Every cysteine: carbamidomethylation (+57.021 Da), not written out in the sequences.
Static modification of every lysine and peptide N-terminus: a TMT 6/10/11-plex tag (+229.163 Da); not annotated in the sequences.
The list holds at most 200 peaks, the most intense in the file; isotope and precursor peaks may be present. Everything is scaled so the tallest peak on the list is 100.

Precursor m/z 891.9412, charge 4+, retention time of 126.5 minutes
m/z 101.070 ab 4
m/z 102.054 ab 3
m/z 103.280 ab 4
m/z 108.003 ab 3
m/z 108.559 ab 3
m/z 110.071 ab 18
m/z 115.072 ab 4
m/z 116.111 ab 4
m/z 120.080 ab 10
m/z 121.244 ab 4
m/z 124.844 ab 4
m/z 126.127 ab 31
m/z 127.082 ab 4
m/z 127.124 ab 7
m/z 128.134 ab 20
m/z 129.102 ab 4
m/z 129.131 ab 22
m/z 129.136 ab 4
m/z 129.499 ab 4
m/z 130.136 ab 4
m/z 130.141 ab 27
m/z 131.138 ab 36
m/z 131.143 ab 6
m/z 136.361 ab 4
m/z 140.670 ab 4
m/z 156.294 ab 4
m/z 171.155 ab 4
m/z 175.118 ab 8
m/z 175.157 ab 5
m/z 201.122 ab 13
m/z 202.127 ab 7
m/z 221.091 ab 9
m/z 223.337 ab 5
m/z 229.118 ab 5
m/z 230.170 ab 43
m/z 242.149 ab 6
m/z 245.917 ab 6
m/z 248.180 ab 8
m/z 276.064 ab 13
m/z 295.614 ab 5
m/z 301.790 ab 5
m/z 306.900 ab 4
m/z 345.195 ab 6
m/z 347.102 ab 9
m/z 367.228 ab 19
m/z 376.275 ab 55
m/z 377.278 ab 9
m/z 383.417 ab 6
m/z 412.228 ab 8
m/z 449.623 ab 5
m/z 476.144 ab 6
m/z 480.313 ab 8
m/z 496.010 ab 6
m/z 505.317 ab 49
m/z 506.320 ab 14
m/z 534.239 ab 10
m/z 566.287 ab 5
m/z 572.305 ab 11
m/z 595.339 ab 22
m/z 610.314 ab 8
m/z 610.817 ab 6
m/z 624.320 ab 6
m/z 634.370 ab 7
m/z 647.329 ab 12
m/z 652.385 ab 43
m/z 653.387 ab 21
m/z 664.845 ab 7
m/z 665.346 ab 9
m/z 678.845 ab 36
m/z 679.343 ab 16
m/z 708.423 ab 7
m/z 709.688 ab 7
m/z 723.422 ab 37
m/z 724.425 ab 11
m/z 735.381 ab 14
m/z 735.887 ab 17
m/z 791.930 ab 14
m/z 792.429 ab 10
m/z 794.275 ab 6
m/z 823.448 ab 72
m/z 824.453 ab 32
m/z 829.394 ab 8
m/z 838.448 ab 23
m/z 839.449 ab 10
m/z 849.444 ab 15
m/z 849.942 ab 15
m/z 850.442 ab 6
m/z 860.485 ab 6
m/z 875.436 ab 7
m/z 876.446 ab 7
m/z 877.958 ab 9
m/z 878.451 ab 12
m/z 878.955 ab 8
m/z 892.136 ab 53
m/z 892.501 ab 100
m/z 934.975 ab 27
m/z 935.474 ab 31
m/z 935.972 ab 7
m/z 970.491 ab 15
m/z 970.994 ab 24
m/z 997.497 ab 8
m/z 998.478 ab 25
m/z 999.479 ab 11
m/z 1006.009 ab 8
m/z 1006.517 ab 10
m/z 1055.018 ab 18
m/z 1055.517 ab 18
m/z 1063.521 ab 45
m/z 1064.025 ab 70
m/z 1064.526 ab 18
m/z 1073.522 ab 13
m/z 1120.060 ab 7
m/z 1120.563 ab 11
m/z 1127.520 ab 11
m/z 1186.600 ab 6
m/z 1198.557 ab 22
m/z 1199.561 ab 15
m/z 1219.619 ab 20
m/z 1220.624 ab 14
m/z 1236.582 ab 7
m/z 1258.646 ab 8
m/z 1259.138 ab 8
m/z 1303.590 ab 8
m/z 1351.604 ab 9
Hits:
* HIDIDPNNAHILDGNAADLQAECDAFEK (prob. 99%)
Error: +0.0 ppm | Bond coverage: 24 of 27 | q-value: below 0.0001 | Species: Felis catus | Order taken from the database: P6-A9
Labelled peaks:
m/z 376.275: y1
m/z 505.317: y2
m/z 652.385: y3
m/z 723.422: y4
m/z 838.448: y5
m/z 998.478: y6
m/z 1127.520: y7
m/z 1198.557: y8
m/z 367.228: b1
m/z 480.313: b2
m/z 595.339: b3
m/z 708.423: b4
m/z 823.448: b5
m/z 412.228: b5²⁺
m/z 1219.619: b9
m/z 610.314: b9²⁺
m/z 678.845: b10²⁺
m/z 735.381: b11²⁺
m/z 791.930: b12²⁺
m/z 849.444: b13²⁺
m/z 877.958: b14²⁺
m/z 934.975: b15²⁺
m/z 970.491: b16²⁺
m/z 647.329: b16³⁺
m/z 1006.009: b17²⁺
m/z 1063.521: b18²⁺
m/z 1120.060: b19²⁺
m/z 634.370: y3-H2O
m/z 566.287: b8-NH3²⁺
m/z 997.497: b17-NH3²⁺
m/z 1055.018: b18-NH3²⁺
m/z 201.122: int. ID-CO
m/z 229.118: int. ID
m/z 242.149: int. LQ
m/z 276.064: int. CD
m/z 347.102: int. CDA
m/z 476.144: int. AECD
m/z 534.239: int. PNNAH
m/z 101.070: imm. Q
m/z 102.054: imm. E
m/z 110.071: imm. H
m/z 120.080: imm. F
m/z 230.170: cleaved tag
m/z 126.127: reporter
m/z 127.124: reporter
m/z 128.134: reporter
m/z 129.131: reporter
m/z 129.136: reporter
m/z 130.136: reporter
m/z 130.141: reporter
m/z 131.138: reporter
m/z 131.143: reporter
m/z 377.278: y1 isotope
m/z 506.320: y2 isotope
m/z 610.817: b9²⁺ isotope
m/z 653.387: y3 isotope
m/z 679.343: b10²⁺ isotope
m/z 724.425: y4 isotope
m/z 735.887: b11²⁺ isotope
m/z 792.429: b12²⁺ isotope
m/z 824.453: b5 isotope
m/z 839.449: y5 isotope
m/z 849.942: b13²⁺ isotope
m/z 850.442: b13²⁺ 2nd isotope
m/z 935.474: b15²⁺ isotope
m/z 935.972: b15²⁺ 2nd isotope
m/z 970.994: b16²⁺ isotope
m/z 999.479: y6 isotope
m/z 1006.517: b17²⁺ isotope
m/z 1055.517: b18-NH3²⁺ isotope
m/z 1064.025: b18²⁺ isotope
m/z 1064.526: b18²⁺ 2nd isotope
m/z 1120.563: b19²⁺ isotope
m/z 1199.561: y8 isotope
m/z 1220.624: b9 isotope

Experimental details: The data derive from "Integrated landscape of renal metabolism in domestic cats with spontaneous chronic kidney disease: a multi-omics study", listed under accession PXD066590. The biological source of the sample is Felis catus. Recorded for this sample: material: kidney cortex. Protease for the digest: trypsin. Measurements were performed with Orbitrap Fusion Lumos as the instrument.